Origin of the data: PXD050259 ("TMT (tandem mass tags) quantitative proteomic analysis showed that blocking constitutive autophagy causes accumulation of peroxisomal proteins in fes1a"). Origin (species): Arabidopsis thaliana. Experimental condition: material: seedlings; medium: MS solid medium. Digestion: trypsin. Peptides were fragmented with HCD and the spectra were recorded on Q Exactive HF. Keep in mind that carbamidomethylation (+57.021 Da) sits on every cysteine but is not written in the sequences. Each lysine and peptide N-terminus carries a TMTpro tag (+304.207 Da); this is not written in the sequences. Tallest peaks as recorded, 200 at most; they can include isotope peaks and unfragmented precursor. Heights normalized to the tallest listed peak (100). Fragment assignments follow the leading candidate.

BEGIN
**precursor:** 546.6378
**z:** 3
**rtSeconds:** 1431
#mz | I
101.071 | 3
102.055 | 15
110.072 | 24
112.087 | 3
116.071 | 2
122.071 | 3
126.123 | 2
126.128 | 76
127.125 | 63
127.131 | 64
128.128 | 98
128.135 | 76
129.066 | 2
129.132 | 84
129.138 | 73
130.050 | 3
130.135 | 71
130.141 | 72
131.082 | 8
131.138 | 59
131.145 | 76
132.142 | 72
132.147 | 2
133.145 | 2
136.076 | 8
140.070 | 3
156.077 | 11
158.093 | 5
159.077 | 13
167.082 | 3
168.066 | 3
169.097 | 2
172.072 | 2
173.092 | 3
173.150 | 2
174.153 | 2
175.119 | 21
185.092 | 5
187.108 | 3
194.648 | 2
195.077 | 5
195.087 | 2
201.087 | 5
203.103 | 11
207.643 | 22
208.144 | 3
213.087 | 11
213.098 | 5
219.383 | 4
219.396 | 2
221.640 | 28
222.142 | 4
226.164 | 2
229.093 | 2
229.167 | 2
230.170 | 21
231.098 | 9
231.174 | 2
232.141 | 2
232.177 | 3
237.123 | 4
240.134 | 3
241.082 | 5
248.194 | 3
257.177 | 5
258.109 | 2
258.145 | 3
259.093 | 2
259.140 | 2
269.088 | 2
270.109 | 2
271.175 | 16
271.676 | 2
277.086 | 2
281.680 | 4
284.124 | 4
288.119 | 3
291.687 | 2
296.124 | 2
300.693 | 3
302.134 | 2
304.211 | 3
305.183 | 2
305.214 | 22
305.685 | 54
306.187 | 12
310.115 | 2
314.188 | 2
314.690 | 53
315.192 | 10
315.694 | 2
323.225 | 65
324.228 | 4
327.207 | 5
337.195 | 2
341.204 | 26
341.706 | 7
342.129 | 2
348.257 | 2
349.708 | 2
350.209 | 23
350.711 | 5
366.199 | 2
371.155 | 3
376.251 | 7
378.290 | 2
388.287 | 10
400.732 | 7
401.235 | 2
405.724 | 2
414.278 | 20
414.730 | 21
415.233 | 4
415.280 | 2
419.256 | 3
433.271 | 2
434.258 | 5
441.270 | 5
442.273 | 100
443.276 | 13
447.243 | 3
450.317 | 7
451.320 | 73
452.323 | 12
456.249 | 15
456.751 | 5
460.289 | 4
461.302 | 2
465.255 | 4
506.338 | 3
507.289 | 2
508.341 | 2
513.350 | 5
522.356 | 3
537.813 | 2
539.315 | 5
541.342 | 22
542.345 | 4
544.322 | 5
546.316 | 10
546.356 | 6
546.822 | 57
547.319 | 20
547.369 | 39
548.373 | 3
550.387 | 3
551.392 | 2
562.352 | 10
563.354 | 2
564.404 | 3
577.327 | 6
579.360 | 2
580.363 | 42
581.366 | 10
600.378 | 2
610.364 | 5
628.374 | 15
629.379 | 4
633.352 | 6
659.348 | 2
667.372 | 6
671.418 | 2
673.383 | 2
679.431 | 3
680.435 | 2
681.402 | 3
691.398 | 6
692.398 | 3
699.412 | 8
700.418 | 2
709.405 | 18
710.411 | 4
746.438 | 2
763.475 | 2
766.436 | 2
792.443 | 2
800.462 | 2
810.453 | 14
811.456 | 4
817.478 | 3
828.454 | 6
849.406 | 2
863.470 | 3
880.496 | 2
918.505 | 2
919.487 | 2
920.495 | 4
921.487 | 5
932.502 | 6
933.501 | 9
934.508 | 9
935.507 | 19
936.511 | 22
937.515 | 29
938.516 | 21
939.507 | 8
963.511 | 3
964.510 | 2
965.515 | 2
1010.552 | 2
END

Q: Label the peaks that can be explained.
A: 102.055 immonium E, 110.072 immonium H, 126.123 reporter, 126.128 reporter, 127.125 reporter, 127.131 reporter, 128.128 reporter, 128.135 reporter, 129.132 reporter, 129.138 reporter, 130.135 reporter, 130.141 reporter, 131.082 internal SA-CO, 131.138 reporter, 131.145 reporter, 132.142 reporter, 132.147 reporter, 133.145 reporter, 159.077 internal SA, 169.097 internal VS-H2O, 173.092 internal AE-CO, 187.108 internal VS, 201.087 internal AE, 203.103 internal ET-CO, 213.087 internal ET-H2O, 221.640 b1++, 222.142 b1++ M+1, 226.164 y1++, 231.098 internal ET, 240.134 internal VSA-H2O, 241.082 internal EE-H2O, 258.145 internal VSA, 259.093 internal EE, 270.109 internal SAE-H2O, 271.175 b2++, 271.676 b2++ M+1, 281.680 y2-H2O++, 284.124 internal AET-H2O, 288.119 internal SAE, 302.134 internal AET, 305.214 tag ion, 305.685 b3-H2O++, 306.187 b3-H2O++ M+1, 314.690 b3++, 315.192 b3++ M+1, 315.694 b3++ M+2, 341.204 b4-H2O++, 341.706 b4-H2O++ M+1, 350.209 b4++, 350.711 b4++ M+1, 414.278 a1, 414.730 b5++, 415.233 b5++ M+1, 415.280 a1 M+1, 442.273 b1, 443.276 b1 M+1, 451.320 y1, 452.323 y1 M+1, 456.249 b6-H2O++, 456.751 b6-H2O++ M+1, 465.255 b6++, 513.350 a2, 541.342 b2, 542.345 b2 M+1, 562.352 y2-H2O, 563.354 y2-H2O M+1, 580.363 y2, 581.366 y2 M+1, 600.378 a3, 610.364 b3-H2O, 628.374 b3, 629.379 b3 M+1, 671.418 a4, 681.402 b4-H2O, 691.398 y3-H2O, 692.398 y3-H2O M+1, 699.412 b4, 700.418 b4 M+1, 709.405 y3, 710.411 y3 M+1, 792.443 y4-H2O, 800.462 a5, 810.453 y4, 811.456 y4 M+1, 828.454 b5, 921.487 y5-H2O

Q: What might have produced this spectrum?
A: HVSAETEEK (99%)

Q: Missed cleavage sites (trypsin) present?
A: None were missed.